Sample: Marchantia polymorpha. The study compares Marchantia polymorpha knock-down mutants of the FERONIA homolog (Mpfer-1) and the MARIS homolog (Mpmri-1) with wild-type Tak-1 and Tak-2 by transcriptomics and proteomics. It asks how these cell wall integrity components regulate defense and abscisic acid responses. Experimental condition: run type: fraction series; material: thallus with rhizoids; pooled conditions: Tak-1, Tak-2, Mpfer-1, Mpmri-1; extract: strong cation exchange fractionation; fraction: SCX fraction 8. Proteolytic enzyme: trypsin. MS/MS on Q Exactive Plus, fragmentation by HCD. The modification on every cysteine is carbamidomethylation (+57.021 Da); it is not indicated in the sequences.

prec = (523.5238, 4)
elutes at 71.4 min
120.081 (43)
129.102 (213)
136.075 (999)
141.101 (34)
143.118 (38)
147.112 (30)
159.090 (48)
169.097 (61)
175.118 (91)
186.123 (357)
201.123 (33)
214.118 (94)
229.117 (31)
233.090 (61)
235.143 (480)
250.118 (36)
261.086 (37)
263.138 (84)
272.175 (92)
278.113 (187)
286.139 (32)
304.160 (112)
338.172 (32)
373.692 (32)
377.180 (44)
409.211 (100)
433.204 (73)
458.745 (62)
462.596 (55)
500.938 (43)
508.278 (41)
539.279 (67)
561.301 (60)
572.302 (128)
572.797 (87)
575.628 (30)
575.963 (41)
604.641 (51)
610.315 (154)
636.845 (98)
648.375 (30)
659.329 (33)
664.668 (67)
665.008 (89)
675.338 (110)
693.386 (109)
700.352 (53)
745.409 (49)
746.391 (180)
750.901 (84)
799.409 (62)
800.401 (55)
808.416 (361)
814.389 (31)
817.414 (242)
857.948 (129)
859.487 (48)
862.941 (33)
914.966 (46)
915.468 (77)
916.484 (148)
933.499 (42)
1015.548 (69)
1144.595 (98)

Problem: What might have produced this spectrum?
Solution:
  VYNVDDLKEVVAANKEER (firm, 99%)

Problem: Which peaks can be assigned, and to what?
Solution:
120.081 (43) [?]
129.102 (213) [?]
136.075 (999) [imm Y]
141.101 (34) [?]
143.118 (38) [?]
147.112 (30) [?]
159.090 (48) [?]
169.097 (61) [?]
175.118 (91) [y1]
186.123 (357) [internal-NV-CO]
201.123 (33) [internal-DL-CO]
214.118 (94) [internal-NV]
229.117 (31) [internal-DL]
233.090 (61) [?]
235.143 (480) [a2]
250.118 (36) [internal-YN-CO]
261.086 (37) [?]
263.138 (84) [b2]
272.175 (92) [?]
278.113 (187) [internal-YN]
286.139 (32) [?]
304.160 (112) [y2]
338.172 (32) [y5 2+]
373.692 (32) [y6 2+]
377.180 (44) [b3]
409.211 (100) [y7 2+]
433.204 (73) [y3]
458.745 (62) [y8 2+]
462.596 (55) [y12 3+]
500.938 (43) [y13 3+]
508.278 (41) [y9 2+]
539.279 (67) [y14 3+]
561.301 (60) [y4]
572.302 (128) [y15 3+]
572.797 (87) [y10 2+]
575.628 (30) [?]
575.963 (41) [?]
604.641 (51) [?]
610.315 (154) [y16 3+]
636.845 (98) [y11 2+]
648.375 (30) [?]
659.329 (33) [?]
664.668 (67) [y17 3+]
665.008 (89) [y17 3+ M+1]
675.338 (110) [y5]
693.386 (109) [y12 2+]
700.352 (53) [b13-NH3 2+]
745.409 (49) [?]
746.391 (180) [?]
750.901 (84) [y13 2+]
799.409 (62) [y7-H2O]
800.401 (55) [?]
808.416 (361) [y14 2+]
814.389 (31) [?]
817.414 (242) [y7]
857.948 (129) [y15 2+]
859.487 (48) [?]
862.941 (33) [?]
914.966 (46) [y16 2+]
915.468 (77) [y16 2+ M+1]
916.484 (148) [y8]
933.499 (42) [?]
1015.548 (69) [y9]
1144.595 (98) [y10]

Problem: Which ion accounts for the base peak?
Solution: mz=136.075; ion=imm Y; description=the immonium ion of tyrosine

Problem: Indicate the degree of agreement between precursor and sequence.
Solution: +0.8 ppm, based on a calculated m/z of 523.5234.

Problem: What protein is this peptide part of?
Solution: Glutamyl-tRNA reductase (AXG93_2145s1320, A0A176VZK7), residues 411 to 428.